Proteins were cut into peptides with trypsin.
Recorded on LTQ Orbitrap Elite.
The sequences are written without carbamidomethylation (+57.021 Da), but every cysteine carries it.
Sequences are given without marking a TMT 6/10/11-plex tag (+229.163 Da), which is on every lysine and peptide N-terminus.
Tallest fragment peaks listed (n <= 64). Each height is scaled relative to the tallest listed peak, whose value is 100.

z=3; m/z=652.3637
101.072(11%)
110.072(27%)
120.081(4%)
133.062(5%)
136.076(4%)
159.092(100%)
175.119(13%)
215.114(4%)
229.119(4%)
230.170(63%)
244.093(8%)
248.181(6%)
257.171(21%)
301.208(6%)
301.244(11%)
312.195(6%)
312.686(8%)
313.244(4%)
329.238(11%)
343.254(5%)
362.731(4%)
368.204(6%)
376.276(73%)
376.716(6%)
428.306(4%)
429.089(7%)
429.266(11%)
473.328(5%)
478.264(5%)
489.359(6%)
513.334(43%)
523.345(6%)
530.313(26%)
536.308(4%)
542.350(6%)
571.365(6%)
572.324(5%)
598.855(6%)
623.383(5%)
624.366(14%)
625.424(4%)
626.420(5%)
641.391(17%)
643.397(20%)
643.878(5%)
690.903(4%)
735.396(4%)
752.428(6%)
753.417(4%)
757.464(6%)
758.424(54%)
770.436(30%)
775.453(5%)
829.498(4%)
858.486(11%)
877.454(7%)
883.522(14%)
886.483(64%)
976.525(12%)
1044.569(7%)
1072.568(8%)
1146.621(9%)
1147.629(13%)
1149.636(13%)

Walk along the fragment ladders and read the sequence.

The precursor ion at m/z 652.3637 carries charge 3+, so its neutral mass is 1954.069 Da.

y series, C-terminal residue first, counted from water plus a proton (19.018):
y1 376.276: +357.258 = K(+229.16)
y2 513.334: +137.058 = H
y3 641.391: +128.057 = Q
y4 770.436: +129.045 = E
y5 883.522: +113.086 = L/I
MH+ minus the last y ion: 1071.55 = an unresolved gap

b fragments, read from the N-terminus, starting with one proton (1.007):
b1 301.208: +300.201 = A with the terminal +229.16
b2 429.266: +128.058 = Q
b3 530.313: +101.047 = T
b4 643.397: +113.084 = L/I
b5 758.424: +115.027 = D
b6 886.483: +128.059 = Q
b7 1072.568: +186.085 = W

Matched peptide: AQTLDQWLEQHK. Calculated mass: 1954.068 Da. Note that the steps do not separate L from I.

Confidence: near certain, 99%
Fragment annotation: 376.28 = y1, 513.33 = y2, 257.17 = y2²⁺, 641.39 = y3, 770.44 = y4, 883.52 = y5, 301.21 = b1, 429.27 = b2, 530.31 = b3, 643.40 = b4, 758.42 = b5, 886.48 = b6, 1072.57 = b7, 623.38 = y3-H2O, 624.37 = y3-NH3, 312.69 = y3-NH3²⁺, 752.43 = y4-H2O, 753.42 = y4-NH3, 376.72 = y4-H2O²⁺, 858.49 = a6, 1044.57 = a7, 229.12 = int. LD, 244.09 = int. DQ, 101.07 = imm. Q, 110.07 = imm. H, 159.09 = imm. W, 230.17 = tag ion